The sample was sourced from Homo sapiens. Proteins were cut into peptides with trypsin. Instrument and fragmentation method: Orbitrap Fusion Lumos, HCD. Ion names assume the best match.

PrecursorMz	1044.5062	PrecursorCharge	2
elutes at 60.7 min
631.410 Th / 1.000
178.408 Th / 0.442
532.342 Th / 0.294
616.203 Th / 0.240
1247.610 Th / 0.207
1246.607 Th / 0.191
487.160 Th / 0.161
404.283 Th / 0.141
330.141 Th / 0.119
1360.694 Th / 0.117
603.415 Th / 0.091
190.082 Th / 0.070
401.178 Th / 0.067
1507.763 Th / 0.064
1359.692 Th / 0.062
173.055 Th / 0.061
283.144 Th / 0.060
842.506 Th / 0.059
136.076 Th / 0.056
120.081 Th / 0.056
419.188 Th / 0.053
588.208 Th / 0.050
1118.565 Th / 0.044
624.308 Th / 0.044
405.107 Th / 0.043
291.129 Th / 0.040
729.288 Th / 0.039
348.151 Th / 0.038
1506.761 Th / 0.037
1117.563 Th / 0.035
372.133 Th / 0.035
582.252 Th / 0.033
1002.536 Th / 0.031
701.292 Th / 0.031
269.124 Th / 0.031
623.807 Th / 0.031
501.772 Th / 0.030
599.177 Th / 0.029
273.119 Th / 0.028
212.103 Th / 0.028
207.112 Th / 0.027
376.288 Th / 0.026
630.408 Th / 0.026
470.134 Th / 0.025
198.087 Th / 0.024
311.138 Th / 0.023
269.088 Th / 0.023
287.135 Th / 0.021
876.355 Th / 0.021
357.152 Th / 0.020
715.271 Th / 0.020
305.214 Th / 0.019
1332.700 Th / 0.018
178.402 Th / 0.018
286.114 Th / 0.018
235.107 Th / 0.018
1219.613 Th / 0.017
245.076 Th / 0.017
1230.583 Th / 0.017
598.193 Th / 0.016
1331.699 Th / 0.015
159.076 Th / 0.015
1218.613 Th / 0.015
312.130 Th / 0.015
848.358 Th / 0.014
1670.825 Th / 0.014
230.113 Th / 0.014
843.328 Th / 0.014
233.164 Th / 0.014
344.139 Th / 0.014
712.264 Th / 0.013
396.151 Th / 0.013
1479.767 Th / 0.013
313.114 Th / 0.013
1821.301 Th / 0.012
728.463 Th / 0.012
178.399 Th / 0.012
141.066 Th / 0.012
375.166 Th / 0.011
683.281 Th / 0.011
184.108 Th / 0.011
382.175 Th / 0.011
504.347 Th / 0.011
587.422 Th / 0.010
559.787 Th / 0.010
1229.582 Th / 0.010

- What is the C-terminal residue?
  It is asparagine (N).

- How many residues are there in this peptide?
  16 amino acid residues.

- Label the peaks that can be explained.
  120.081 = imm F | 136.076 = imm Y | 141.066 = internal GT-H2O | 159.076 = internal GT | 173.055 = y2-NH3 | 184.108 = internal PN-CO | 190.082 = y2 | 207.112 = internal YA-CO | 212.103 = internal PN | 230.113 = internal AGT | 235.107 = internal YA | 245.076 = internal DE | 273.119 = y3-H2O | 283.144 = internal FY-CO | 287.135 = internal AGTG | 291.129 = y3 | 305.214 = cleaved tag | 311.138 = internal FY | 330.141 = y4-H2O | 348.151 = y4 | 372.133 = internal PNC(+57.02) | 376.288 = a1 | 382.175 = internal FYA | 401.178 = y5-H2O | 404.283 = b1 | 405.107 = internal C(+57.02)DE | 419.188 = y5 | 487.160 = internal PNC(+57.02)D | 504.347 = a2 | 532.342 = b2 | 582.252 = y6 | 603.415 = a3 | 616.203 = internal PNC(+57.02)DE | 631.410 = b3 | 728.463 = b4 | 729.288 = internal PNC(+57.02)DEI | 842.506 = b5 | 1002.536 = b6 | 1117.563 = b7 | 1118.565 = b7 isotope | 1218.613 = a8 | 1219.613 = a8 isotope | 1229.582 = b8-NH3 | 1246.607 = b8 | 1247.610 = b8 isotope | 1331.699 = a9 | 1332.700 = a9 isotope | 1359.692 = b9 | 1506.761 = b10 | 1507.763 = b10 isotope

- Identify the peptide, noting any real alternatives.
  (+304.21)-VQVPNC(+57.02)DEIFYAGTGN (prob. 99%)

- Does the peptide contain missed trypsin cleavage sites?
  Count: 0.

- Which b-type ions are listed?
  b1, b2, b3, b4, b5, b6, b7, b8, b9 and b10.

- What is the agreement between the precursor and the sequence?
  The calculated m/z equals 1044.5050; accordingly, the error equals +1.1 ppm.